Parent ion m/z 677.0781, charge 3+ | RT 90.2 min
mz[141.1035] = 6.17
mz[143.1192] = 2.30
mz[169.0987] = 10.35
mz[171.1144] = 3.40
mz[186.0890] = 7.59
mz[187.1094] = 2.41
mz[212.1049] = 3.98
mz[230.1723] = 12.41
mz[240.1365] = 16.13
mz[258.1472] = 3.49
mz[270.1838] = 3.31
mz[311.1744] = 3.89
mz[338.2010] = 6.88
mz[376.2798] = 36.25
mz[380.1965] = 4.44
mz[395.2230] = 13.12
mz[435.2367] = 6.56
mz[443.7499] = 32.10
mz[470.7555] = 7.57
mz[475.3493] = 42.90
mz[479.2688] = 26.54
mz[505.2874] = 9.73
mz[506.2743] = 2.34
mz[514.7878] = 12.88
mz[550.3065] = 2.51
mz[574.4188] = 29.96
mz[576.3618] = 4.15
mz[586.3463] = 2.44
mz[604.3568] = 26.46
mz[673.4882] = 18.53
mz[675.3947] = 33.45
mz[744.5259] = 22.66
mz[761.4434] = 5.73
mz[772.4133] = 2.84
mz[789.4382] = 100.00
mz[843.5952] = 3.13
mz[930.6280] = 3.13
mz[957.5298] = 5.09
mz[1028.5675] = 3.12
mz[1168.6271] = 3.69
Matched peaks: internal PA-CO at 141.1035, internal VA-CO at 143.1192, internal PA at 169.0987, internal VA at 171.1144, internal AN at 186.0890, internal SV at 187.1094, internal NP at 212.1049, intact tag at 230.1723, internal PAA at 240.1365, internal SVA at 258.1472, internal VAV at 270.1838, internal PAAA at 311.1744, y1 at 376.2798, y2 at 475.3493, b3 at 505.2874, y3 at 574.4188, a4 at 576.3618, b4-H2O at 586.3463, b4 at 604.3568, y4 at 673.4882, b5 at 675.3947, y5 at 744.5259, a6 at 761.4434, b6-NH3 at 772.4133, b6 at 789.4382, y6 at 843.5952, y7 at 930.6280, b8 at 957.5298, b9 at 1028.5675, b11-H2O at 1168.6271
Suggested sequence: [TMT6plex]-TSSVANPAAASVAVVVK[TMT6plex]
Estimated confidence: 99%
Modified residues: a TMT 6/10/11-plex tag on the N-terminus and a TMT 6/10/11-plex tag on K17 | Molecular formula: C84[13C]8H159N21[15N]2O27 | Monoisotopic mass: 2028.1985 Da | Precursor mass error: +6.9 ppm | Intensity explained: 79% | Termini: one end was not made by the enzyme

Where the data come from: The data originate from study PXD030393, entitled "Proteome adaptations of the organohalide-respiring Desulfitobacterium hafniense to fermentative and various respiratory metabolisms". The sample comes from Desulfitobacterium hafniense DCB-2. Sample conditions: strain: DCB-2; material: cells; extract: OFF-Gel peptide fraction; fraction: 12. Digestion protease: trypsin. The instrument in this experiment was Orbitrap Fusion Lumos; ions were fragmented by HCD.